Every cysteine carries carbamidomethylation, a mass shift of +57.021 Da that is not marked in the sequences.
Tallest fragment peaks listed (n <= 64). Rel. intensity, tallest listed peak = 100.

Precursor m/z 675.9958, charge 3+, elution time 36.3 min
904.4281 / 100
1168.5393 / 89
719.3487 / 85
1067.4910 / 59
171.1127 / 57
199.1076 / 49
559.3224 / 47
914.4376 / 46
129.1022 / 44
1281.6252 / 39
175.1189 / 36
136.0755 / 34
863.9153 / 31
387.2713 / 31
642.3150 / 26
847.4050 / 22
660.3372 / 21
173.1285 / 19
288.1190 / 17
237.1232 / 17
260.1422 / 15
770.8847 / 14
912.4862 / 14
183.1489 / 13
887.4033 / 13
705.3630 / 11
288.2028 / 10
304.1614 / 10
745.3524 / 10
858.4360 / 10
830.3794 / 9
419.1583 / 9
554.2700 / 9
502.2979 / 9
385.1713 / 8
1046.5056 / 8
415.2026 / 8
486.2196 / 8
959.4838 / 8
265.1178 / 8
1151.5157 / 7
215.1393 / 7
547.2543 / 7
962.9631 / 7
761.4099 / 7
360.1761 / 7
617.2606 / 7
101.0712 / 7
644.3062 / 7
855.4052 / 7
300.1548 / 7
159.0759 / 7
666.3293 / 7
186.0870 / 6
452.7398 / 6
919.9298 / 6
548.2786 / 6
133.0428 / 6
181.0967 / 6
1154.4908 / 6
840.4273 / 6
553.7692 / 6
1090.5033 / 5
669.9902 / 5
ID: TPTGEMKITYGQCGDVLR, almost certain, 99%
Modifications: only the fixed ones | Calculated mass: 2024.9659 Da | Precursor mass error: -0.2 ppm | Share of listed intensity explained: 84% | Cleavages seen: 16 of 17 | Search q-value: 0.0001 | From protein: Myosin light chain 4 (MYL4, P12829) | Measured neutral mass: 2024.966 Da | Order taken from the database: G4-E5
Marked peaks: imm Q = 101.07, imm C(cam) = 133.04, imm Y = 136.08, internal TG = 159.08, a(2) = 171.11, y(1) = 175.12, b(2)-H2O = 181.10, internal GQ = 186.09, b(2) = 199.11, internal IT = 215.14, internal TY-CO = 237.12, internal MK = 260.14, internal TY = 265.12, internal TGE = 288.12, y(2) = 288.20, b(3) = 300.15, y(6)++ = 360.18, internal PTGE = 385.17, y(3) = 387.27, y(7)-H2O++ = 415.20, internal TGEM = 419.16, b(5) = 486.22, y(4) = 502.30, y(5) = 559.32, b(6) = 617.26, y(17)+++ = 642.32, internal PTGEMK = 644.31, precursor-H2O+++ = 669.99, y(12)++ = 705.36, y(6) = 719.35, b(7) = 745.35, y(13)++ = 770.88, y(7)-NH3 = 830.38, b(8)-H2O = 840.43, y(7) = 847.41, y(15)-NH3++ = 855.41, b(8) = 858.44, y(15)++ = 863.92, y(8)-NH3 = 887.40, y(8) = 904.43, y(16)++ = 914.44, b(9) = 959.48, y(17)++ = 962.96, y(9) = 1067.49, y(10)-NH3 = 1151.52, y(10) = 1168.54, y(11) = 1281.63

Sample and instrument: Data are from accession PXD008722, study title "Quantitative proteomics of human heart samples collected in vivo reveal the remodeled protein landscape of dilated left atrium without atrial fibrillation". Species sampled: Homo sapiens. Recorded for this sample: material: right atrium biopsy; clinical group: mitral valve regurgitation; fraction: 2. Proteolysis was carried out with trypsin. Precursors were fragmented using HCD; instrument: Q Exactive.